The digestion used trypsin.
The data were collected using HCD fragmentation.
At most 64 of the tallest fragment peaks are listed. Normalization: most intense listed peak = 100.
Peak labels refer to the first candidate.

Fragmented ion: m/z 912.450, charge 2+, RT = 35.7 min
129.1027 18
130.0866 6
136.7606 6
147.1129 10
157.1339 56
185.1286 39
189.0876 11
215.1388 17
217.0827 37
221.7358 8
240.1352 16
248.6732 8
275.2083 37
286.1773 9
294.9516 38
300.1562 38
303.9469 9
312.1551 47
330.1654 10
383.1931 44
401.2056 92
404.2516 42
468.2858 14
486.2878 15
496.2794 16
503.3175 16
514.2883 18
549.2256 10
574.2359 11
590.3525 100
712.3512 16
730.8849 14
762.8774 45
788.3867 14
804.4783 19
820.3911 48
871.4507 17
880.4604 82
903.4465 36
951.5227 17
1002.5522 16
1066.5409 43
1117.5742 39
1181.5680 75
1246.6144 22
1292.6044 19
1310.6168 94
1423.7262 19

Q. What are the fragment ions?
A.
m/z 147.1129: y1
m/z 275.2083: y2
m/z 404.2516: y3
m/z 503.3175: y4
m/z 590.3525: y5
m/z 804.4783: y7
m/z 951.5227: y8
m/z 1066.5409: y9
m/z 1181.5680: y10
m/z 1310.6168: y11
m/z 712.3512: y12++
m/z 762.8774: y13++
m/z 820.3911: y14++
m/z 185.1286: b2
m/z 300.1562: b3
m/z 401.2056: b4
m/z 514.2883: b5
m/z 129.1027: y1-H2O
m/z 130.0866: y1-NH3
m/z 486.2878: y4-NH3
m/z 1002.5522: y9-CH4SO
m/z 1117.5742: y10-CH4SO
m/z 1246.6144: y11-CH4SO
m/z 1292.6044: y11-H2O
m/z 788.3867: y14-CH4SO++
m/z 383.1931: b4-H2O
m/z 496.2794: b5-H2O
m/z 157.1339: a2
m/z 903.4465: p-H2O++
m/z 189.0876: internal DT-CO
m/z 215.1388: internal TL
m/z 217.0827: internal DT
m/z 312.1551: internal LDT-H2O
m/z 330.1654: internal LDT

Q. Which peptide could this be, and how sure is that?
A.
1. ALDTLEDDM(+15.99)TISVEKK: 0.90

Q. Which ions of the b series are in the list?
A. b2, b3, b4 and b5.